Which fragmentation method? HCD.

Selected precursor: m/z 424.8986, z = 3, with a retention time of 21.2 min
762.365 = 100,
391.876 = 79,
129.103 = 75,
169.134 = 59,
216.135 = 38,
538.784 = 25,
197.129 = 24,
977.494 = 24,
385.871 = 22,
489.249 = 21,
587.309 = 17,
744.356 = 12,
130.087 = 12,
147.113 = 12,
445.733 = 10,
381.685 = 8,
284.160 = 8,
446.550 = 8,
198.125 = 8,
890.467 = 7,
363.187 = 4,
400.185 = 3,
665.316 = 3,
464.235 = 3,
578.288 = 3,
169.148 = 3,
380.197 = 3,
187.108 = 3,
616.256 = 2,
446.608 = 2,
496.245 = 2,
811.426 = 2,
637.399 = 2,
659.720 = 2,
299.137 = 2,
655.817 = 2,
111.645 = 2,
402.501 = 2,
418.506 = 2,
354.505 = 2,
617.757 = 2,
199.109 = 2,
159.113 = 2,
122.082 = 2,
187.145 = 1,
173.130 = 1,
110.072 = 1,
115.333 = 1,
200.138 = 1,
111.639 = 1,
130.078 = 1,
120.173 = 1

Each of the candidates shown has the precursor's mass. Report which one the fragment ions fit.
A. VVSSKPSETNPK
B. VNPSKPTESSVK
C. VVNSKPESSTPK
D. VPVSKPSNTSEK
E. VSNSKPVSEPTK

VPVSKPSNTSEK, listed as D.

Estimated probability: 99%
Peak annotations:
y(1)-H2O	129.103
y(1)-NH3	130.087
y(1)	147.113
internal VS-CO	159.113
a(2)	169.134
internal VS	187.108
b(2)	197.129
internal SK-H2O	198.125
internal SK	216.135
internal PVS	284.160
internal PSN	299.137
y(3)	363.187
y(7) 2+	381.685
y(11) 3+	391.876
internal PSNT	400.185
y(8) 2+	445.733
y(4)	464.235
y(9) 2+	489.249
y(10) 2+	538.784
y(11) 2+	587.309
internal PSNTSE	616.256
y(6)	665.316
y(7)-H2O	744.356
y(7)	762.365
y(8)	890.467
y(9)	977.494